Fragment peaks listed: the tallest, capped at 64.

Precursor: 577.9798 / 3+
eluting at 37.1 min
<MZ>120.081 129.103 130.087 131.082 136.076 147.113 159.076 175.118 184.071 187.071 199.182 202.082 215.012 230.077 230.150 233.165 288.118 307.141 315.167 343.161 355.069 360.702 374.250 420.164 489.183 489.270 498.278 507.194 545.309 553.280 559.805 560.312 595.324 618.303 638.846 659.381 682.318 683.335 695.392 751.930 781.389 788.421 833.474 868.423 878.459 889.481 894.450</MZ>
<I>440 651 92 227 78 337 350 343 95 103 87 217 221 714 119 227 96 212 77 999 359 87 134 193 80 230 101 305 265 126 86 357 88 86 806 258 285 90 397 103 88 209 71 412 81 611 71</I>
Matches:
  NDLISATKTQ[Deamidated]VADAKR (confident)
Monoisotopic mass: 1730.9163 Da
Precursor mass error: +0.7 ppm
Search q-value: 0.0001
Organism: Homo sapiens
Measured neutral mass: 1730.918 Da
Peak labels: 131.082 [internal SA-CO]; 159.076 [internal SA]; 175.118 [y1]; 187.071 [internal AD]; 202.082 [a2]; 230.077 [b2]; 230.150 [internal TK]; 315.167 [a3]; 343.161 [b3]; 374.250 [y3]; 489.270 [y4]; 559.805 [y10^2]; 560.312 [y5]; 595.324 [y11^2]; 638.846 [y12^2]; 659.381 [y6]; 695.392 [y13^2]; 751.930 [y14^2]; 788.421 [y7]; 889.481 [y8]

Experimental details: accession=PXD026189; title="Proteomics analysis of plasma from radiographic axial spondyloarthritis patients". Organism of origin: Homo sapiens. Sample details: material: depleted plasma; time: baseline; treatment: none (pre-treatment); clinical group: axial spondyloarthritis, non-responder. Digestion enzyme: trypsin. Data were collected on Q Exactive HF.